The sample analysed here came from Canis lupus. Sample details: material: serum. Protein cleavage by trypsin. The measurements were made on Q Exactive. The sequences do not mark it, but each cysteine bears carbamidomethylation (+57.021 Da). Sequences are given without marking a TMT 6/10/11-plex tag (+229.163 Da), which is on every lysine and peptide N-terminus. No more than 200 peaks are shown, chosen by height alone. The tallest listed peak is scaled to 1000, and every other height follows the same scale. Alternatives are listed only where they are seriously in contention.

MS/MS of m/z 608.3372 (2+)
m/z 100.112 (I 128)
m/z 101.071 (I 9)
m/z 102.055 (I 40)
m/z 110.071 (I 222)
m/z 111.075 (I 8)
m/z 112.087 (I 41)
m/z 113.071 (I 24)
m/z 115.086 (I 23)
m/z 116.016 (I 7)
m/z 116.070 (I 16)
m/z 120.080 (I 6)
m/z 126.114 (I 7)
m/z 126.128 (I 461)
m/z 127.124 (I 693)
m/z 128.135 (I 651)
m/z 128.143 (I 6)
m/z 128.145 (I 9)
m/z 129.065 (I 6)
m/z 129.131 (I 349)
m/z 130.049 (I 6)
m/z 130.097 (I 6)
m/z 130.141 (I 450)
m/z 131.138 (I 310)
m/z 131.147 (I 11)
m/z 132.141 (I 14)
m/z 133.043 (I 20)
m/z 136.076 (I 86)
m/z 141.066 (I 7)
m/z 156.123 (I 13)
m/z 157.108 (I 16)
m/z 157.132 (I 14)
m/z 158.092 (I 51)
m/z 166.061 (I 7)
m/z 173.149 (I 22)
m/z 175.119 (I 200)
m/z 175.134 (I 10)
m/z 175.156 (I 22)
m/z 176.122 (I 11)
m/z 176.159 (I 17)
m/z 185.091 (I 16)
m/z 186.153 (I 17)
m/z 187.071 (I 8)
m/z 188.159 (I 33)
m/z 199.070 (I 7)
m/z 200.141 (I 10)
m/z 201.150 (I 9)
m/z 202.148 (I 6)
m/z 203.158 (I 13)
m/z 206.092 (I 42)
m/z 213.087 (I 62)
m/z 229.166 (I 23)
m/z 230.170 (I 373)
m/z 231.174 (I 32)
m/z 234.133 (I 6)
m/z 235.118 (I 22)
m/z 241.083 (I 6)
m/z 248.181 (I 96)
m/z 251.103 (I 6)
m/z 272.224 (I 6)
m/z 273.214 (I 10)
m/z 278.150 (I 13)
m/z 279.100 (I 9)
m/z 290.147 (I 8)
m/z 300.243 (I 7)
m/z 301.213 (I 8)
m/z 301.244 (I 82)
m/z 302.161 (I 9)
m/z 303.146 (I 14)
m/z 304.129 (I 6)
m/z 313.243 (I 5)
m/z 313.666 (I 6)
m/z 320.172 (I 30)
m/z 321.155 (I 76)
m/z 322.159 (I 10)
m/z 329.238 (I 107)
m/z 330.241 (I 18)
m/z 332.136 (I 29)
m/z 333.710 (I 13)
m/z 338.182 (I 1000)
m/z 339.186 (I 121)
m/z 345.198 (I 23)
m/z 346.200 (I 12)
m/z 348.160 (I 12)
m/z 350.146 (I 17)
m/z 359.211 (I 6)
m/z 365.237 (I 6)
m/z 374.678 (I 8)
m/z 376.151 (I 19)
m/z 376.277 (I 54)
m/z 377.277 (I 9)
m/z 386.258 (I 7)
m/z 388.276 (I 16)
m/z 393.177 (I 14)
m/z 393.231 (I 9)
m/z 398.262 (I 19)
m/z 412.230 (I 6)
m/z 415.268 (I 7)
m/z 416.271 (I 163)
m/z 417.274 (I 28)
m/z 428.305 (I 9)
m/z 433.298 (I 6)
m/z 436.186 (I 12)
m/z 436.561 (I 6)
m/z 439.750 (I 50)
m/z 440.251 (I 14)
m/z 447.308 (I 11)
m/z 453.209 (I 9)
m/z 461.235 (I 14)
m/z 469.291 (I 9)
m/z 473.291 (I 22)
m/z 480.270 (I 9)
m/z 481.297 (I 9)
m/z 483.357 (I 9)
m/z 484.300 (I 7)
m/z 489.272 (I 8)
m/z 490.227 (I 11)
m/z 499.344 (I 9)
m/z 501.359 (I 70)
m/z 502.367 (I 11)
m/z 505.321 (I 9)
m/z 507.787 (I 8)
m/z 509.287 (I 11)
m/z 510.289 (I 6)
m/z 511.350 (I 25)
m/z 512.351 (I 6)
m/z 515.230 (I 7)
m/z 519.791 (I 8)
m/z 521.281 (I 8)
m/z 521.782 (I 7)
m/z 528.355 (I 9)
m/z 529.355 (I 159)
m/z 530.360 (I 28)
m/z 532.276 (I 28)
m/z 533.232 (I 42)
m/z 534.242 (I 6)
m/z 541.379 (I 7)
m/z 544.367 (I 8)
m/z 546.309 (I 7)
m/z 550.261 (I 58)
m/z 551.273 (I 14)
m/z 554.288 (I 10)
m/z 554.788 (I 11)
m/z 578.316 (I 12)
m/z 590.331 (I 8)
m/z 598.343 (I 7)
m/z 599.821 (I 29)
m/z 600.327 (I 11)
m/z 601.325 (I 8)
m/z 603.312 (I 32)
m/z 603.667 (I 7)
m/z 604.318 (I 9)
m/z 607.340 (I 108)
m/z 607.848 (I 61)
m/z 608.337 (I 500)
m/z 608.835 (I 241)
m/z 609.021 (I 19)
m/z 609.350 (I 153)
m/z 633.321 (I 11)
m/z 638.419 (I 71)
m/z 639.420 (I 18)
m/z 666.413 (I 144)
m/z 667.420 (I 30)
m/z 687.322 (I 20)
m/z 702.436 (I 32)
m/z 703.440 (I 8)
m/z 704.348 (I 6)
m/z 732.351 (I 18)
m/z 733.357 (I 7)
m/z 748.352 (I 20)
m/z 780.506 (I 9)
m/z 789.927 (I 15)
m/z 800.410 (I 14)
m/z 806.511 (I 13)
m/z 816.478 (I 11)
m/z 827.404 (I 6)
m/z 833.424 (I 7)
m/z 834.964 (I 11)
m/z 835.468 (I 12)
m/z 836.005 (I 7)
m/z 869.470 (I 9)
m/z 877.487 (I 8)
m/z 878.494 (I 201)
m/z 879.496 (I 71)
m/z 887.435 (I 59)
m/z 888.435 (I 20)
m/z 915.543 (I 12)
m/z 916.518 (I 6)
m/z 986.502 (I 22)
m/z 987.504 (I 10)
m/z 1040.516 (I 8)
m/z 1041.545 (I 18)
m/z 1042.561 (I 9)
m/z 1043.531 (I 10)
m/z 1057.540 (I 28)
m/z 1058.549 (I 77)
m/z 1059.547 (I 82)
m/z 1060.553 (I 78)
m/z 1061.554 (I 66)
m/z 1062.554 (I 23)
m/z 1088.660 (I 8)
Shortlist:
  VSIHPDYR (confident, 99%)
Modified residues: only the fixed ones | Chemical formula: C52[13C]4H87N14[15N]O15 | Calculated monoisotopic mass: 1214.6611 Da | Bonds covered: 7 of 7 | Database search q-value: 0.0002 | Precursor neutral mass: 1214.660 Da
Assignments: 338.182 (y2), 127.124 (tag reporter), 128.135 (tag reporter), 608.337 (precursor 2+), 126.128 (tag reporter), 130.141 (tag reporter), 230.170 (intact tag), 129.131 (tag reporter), 131.138 (tag reporter), 608.835 (precursor 2+ isotope), 110.071 (immonium H), 878.494 (b6), 175.119 (y1), 416.271 (b2), 529.355 (b3), 666.413 (b4), 339.186 (y2 isotope), 329.238 (b1), 136.076 (immonium Y), 301.244 (a1), 321.155 (y2-NH3), 638.419 (a4), 879.496 (b6 isotope), 501.359 (a3), 213.087 (int. PD), 887.435 (y7), 550.261 (y4), 158.092 (y1-NH3), 439.750 (b6 2+), 533.232 (y4-NH3), 112.087 (immonium R-NH3), 231.174 (intact tag isotope), 667.420 (b4 isotope), 320.172 (y2-H2O), 599.821 (precursor-NH3 2+), 417.274 (b2 isotope), 530.360 (b3 isotope), 235.118 (int. HP), 888.435 (y7 isotope), 687.322 (y5), 398.262 (b2-H2O), 376.151 (int. PDY), 639.420 (a4 isotope), 330.241 (b1 isotope), 350.146 (int. HPD), 157.108 (y1-H2O), 388.276 (a2), 185.091 (int. PD-CO), 132.141 (tag reporter isotope), 800.410 (y6), 440.251 (b6 2+ isotope), 333.710 (b4 2+), 436.186 (y3-NH3), 600.327 (precursor-NH3 2+ isotope), 176.122 (y1 isotope), 502.367 (a3 isotope), 131.147 (tag reporter), 322.159 (y2-NH3 isotope), 453.209 (y3), 279.100 (int. DY), 521.281 (b7 2+), 111.075 (immonium H isotope), 521.782 (b7 2+ isotope), 251.103 (int. DY-CO), 128.143 (tag reporter)